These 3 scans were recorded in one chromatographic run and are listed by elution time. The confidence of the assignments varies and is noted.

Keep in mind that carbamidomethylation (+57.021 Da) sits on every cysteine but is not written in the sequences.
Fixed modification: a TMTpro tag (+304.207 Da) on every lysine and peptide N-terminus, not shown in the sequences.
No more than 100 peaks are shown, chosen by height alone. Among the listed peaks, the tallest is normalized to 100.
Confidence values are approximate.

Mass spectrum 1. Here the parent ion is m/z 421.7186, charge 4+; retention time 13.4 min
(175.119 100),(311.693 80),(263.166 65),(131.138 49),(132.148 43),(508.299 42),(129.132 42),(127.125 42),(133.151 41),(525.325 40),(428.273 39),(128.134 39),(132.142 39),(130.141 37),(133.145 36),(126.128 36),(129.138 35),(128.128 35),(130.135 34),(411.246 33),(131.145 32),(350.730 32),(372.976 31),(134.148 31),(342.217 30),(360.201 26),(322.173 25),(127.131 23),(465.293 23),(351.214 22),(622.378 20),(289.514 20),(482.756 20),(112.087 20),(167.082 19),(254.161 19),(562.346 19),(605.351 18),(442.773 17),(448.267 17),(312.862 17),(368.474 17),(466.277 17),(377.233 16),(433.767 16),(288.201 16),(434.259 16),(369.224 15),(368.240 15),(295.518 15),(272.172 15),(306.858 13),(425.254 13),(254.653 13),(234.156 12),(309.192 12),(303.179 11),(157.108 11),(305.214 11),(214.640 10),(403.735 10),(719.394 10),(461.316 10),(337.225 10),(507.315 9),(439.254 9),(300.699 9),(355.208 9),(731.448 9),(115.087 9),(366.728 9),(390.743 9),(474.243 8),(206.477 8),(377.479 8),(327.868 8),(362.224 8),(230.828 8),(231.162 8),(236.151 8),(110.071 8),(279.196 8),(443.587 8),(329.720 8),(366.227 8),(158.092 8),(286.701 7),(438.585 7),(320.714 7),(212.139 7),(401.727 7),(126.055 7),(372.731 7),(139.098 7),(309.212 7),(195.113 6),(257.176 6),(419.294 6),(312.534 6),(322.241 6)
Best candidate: unidentified

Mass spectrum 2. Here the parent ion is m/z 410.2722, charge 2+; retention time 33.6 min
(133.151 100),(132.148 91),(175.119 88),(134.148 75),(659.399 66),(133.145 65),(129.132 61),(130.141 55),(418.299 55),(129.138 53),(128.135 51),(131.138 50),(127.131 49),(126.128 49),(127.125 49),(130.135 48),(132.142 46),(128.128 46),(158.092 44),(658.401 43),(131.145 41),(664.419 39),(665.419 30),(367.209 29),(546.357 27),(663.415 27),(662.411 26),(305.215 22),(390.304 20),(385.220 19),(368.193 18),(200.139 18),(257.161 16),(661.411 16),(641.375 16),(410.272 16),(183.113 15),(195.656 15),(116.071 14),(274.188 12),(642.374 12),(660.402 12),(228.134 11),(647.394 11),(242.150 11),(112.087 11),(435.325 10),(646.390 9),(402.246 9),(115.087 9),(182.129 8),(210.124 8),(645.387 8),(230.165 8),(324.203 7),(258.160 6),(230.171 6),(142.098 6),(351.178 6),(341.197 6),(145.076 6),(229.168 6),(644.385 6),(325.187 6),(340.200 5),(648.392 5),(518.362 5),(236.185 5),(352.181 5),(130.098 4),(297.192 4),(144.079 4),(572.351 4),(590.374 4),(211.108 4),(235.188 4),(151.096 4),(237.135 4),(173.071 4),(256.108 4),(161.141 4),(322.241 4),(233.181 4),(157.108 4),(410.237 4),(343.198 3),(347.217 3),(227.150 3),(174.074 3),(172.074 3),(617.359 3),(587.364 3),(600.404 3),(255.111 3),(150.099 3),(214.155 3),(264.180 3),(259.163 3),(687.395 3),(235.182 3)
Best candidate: unknown

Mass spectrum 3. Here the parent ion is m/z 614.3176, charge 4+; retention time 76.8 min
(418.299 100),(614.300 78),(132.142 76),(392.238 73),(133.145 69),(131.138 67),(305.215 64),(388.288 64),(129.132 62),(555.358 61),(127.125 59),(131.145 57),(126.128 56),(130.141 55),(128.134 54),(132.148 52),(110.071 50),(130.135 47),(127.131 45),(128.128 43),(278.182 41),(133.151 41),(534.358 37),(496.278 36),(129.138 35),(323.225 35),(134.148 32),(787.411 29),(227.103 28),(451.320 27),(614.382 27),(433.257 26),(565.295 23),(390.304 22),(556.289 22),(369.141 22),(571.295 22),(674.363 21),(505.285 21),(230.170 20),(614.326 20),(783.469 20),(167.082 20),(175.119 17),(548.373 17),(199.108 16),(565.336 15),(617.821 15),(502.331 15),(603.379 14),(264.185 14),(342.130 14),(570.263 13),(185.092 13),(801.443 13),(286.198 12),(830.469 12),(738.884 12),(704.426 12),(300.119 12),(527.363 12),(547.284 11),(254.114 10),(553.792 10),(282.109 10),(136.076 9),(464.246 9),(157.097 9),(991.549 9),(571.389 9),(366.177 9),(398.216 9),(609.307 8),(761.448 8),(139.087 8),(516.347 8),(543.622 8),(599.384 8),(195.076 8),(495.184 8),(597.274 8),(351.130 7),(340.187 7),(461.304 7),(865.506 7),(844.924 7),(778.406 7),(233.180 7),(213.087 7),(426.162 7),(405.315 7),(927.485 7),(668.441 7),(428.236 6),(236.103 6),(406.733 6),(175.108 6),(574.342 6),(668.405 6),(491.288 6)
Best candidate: no reliable match

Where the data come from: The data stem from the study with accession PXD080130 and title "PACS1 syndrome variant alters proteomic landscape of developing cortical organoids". Biological source: Homo sapiens. Organoids were sonicated and digested with trypsin on S-Traps, then labelled in five TMTpro 16-plexes with a pooled reference channel. Peptides were split for high-pH reverse-phase fractionation (8 fractions) and Fe-NTA phosphopeptide enrichment (5 fractions), then analysed on an Orbitrap Fusion Lumos. Sample conditions: material: cortical organoids. Cleavage enzyme: trypsin. The fragmentation method was HCD, and the measurements were made on Orbitrap Fusion Lumos.